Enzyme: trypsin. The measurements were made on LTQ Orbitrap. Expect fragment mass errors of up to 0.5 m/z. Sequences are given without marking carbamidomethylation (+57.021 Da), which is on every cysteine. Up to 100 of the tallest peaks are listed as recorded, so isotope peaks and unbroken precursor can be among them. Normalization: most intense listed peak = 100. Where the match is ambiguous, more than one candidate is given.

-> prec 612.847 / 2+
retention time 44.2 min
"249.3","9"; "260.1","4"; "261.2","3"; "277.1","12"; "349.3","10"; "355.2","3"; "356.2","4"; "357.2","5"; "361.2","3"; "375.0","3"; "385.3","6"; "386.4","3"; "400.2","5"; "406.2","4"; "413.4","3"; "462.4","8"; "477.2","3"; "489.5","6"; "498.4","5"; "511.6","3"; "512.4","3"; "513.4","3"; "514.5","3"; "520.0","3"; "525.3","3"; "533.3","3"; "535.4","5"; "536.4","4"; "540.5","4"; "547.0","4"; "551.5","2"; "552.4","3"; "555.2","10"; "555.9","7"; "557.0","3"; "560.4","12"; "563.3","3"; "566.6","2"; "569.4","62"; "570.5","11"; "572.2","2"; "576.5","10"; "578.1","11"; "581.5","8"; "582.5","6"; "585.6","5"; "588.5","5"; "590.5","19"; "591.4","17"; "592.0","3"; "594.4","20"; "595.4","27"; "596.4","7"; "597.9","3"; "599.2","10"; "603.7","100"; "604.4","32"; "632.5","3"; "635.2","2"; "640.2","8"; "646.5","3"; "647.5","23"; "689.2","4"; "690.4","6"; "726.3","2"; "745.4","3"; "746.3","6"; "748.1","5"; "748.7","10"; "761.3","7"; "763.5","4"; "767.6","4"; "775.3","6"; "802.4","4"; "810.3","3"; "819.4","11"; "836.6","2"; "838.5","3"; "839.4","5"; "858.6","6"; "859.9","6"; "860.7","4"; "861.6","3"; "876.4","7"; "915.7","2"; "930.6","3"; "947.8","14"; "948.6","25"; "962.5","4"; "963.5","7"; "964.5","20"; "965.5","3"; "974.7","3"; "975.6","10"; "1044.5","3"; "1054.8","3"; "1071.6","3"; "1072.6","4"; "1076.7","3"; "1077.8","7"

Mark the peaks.
y3 +PVK[Label:13C(6)] = 349.3 | y4 +L = 462.4 | y5 +Q = 590.5 | y6 +G = 647.5 | y7 +T = 748.7 | y8 +A = 819.4 | y9 +E = 948.6 | b2 +YL = 277.1 | b3 +E = 406.2 | b4 +A = 477.2 | b6 +TG = 635.2 | b7 +Q = 763.5 | b8 +L = 876.4 | b10 +PV = 1072.6 | y9-H2O = 930.6 | b5-H2O = 560.4 | b7-H2O = 745.4 | a2 = 249.3 | parent-H2O^2 = 603.7

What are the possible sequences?
YLEATGQLPVK[Label:13C(6)] (confidence 99%)

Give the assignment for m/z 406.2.
The ion observed at m/z 406.2 is b3. It represents the first 3 residues (YLE), charge 1+.

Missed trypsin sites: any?
Missed cleavages: none.

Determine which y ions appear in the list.
y3, y4, y5, y6, y7, y8 and y9.